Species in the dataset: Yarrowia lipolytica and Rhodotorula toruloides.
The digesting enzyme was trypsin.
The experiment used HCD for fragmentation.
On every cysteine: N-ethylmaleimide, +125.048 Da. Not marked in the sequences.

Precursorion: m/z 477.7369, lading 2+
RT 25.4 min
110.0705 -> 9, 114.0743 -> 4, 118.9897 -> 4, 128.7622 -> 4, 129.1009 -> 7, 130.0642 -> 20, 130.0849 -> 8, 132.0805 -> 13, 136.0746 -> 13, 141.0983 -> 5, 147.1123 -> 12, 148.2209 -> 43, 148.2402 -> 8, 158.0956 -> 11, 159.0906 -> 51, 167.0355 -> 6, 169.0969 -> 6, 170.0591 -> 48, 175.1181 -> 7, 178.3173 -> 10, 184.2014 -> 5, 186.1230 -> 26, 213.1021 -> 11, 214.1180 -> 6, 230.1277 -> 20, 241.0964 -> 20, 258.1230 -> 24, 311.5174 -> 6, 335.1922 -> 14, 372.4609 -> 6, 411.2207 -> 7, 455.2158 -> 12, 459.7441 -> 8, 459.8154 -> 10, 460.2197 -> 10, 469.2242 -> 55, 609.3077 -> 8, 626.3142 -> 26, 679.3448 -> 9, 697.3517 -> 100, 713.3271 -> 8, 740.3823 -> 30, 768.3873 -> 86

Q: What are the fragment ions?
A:
129.10,y1-H2O
130.08,y1-NH3
136.07,Y immonium
147.11,y1
159.09,W immonium
230.13,a2
258.12,b2
335.19,y3
469.22,precursor-NH3 2+
626.31,y5
679.34,y6-H2O
697.35,y6
768.39,y7

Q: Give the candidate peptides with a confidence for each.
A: WAAYQSTK
Confidence: 99%

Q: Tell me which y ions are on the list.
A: y1, y3, y5, y6 and y7.

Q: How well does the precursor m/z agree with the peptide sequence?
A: Error -1.5 ppm vs. calculated m/z 477.7376.

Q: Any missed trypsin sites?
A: No site was missed.